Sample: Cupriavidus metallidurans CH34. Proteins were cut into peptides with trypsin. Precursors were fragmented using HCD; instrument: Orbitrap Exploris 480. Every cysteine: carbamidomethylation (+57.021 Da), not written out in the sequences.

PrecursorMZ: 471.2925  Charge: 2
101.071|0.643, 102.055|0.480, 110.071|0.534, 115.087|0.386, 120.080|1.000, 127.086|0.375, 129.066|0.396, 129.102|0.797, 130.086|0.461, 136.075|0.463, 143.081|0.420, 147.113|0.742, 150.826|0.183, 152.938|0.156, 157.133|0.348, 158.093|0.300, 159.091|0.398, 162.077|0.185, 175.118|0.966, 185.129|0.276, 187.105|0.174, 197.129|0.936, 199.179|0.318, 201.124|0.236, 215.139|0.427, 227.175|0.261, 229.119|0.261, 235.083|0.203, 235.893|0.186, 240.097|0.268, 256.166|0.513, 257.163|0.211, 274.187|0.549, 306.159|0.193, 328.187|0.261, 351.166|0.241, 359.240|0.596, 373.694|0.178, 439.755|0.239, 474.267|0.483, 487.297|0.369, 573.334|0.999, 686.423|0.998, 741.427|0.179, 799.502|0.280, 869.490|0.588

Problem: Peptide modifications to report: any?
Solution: No, nothing to report.

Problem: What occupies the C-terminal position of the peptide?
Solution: Arginine, symbol R.

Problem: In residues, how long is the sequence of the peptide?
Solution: 9 residues in total.

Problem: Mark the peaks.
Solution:
mz,ion
175.118,y1+ +R
359.240,y3+ +LA
474.267,y4+ +D
573.334,y5+ +V
686.423,y6+ +L
799.502,y7+ +L
143.081,b2+ +AA
256.166,b3+ +L
158.093,y1-NH3+
115.087,a2+
328.187,internal LVD

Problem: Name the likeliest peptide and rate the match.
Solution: AALLVDLAR (secure, 99%)

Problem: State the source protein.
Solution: Tetratricopeptide repeat protein (Rmet_3487, Q1LHL7), residues 564 to 572.

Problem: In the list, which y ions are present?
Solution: y1, y3, y4, y5, y6 and y7.

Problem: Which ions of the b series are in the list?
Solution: b2 and b3.

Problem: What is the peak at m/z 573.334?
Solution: m/z: 573.334 | Ion: y5+ | Description: the last 5 residues (VDLAR), charge 1+